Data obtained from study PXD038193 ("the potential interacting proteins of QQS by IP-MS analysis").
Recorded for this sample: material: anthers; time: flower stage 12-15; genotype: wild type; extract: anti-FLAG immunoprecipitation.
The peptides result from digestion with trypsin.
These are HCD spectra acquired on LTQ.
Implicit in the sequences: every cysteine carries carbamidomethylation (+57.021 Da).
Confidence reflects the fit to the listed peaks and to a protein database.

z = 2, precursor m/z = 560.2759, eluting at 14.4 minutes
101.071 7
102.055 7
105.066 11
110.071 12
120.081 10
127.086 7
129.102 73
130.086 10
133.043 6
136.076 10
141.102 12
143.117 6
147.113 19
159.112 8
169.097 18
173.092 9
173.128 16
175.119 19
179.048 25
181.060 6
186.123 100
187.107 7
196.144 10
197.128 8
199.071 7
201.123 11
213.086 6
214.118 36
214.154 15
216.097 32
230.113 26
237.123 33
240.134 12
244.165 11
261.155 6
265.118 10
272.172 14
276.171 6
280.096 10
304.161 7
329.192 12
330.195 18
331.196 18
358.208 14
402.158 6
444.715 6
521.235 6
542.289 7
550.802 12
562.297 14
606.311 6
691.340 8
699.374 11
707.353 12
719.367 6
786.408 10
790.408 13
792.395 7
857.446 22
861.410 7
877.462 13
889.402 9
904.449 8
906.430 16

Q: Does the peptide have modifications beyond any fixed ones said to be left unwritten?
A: No reportable modification.

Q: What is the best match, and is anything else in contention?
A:
* NVNTEGFKPN (confident, 99%)

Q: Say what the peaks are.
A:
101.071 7 ?
102.055 7 imm. E
105.066 11 ?
110.071 12 ?
120.081 10 imm. F
127.086 7 ?
129.102 73 ?
130.086 10 ?
133.043 6 ?
136.076 10 ?
141.102 12 ?
143.117 6 ?
147.113 19 ?
159.112 8 ?
169.097 18 ?
173.092 9 ?
173.128 16 ?
175.119 19 ?
179.048 25 ?
181.060 6 ?
186.123 100 a2+
187.107 7 ?
196.144 10 ?
197.128 8 ?
199.071 7 ?
201.123 11 ?
213.086 6 y2-NH3+
214.118 36 b2+
214.154 15 ?
216.097 32 ?
230.113 26 y2+
237.123 33 ?
240.134 12 ?
244.165 11 ?
261.155 6 ?
265.118 10 ?
272.172 14 ?
276.171 6 ?
280.096 10 ?
304.161 7 ?
329.192 12 ?
330.195 18 ?
331.196 18 ?
358.208 14 y3+
402.158 6 int(NTEG)
444.715 6 y8-H2O++
521.235 6 ?
542.289 7 ?
550.802 12 ?
562.297 14 y5+
606.311 6 ?
691.340 8 y6+
699.374 11 ?
707.353 12 ?
719.367 6 ?
786.408 10 ?
790.408 13 ?
792.395 7 ?
857.446 22 ?
861.410 7 ?
877.462 13 ?
889.402 9 y8-NH3+
904.449 8 ?
906.430 16 y8+

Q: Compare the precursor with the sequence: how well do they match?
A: The computed m/z is 560.2751; the error is therefore +1.4 ppm.

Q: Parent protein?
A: Aspartyl aminopeptidase-like protein (Q8LF32), residues 165 to 174 (shared; other genes: 1).

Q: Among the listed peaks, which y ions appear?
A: y2, y3, y5, y6 and y8.